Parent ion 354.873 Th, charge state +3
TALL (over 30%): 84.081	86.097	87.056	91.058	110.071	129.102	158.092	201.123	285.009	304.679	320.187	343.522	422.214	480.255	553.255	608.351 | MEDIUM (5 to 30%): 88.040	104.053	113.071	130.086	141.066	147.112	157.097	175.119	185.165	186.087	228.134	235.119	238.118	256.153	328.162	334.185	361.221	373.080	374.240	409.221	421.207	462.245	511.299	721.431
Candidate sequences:
- NAGVLPHVQK (99%)
Modified residues: none | Molecular formula: C47H79N15O13 | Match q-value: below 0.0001 | Source protein: AT01533p (Tmem214, Q9VKM7) | Protein's organism: Drosophila melanogaster
Ions assigned:
86.097 → imm. L/I
608.351 → y5+
304.679 → y5++
129.102 → y1-H2O+
158.092 → a2+
84.081 → imm. K-NH3
87.056 → a1+
110.071 → imm. H
374.240 → y3+
228.134 → int AGV
361.221 → y6++
147.112 → y1+
511.299 → y4+
256.153 → y4++
186.087 → b2+
721.431 → y6+
130.086 → y1-NH3+
334.185 → int PHV
462.245 → int PHVQ

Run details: The sample under study is from Drosophila melanogaster. Conditions of this sample: material: whole larvae lysate; extract: anti-Myc immunoprecipitation. The proteins were cleaved with trypsin. The experiment used Q Exactive as its mass spectrometer.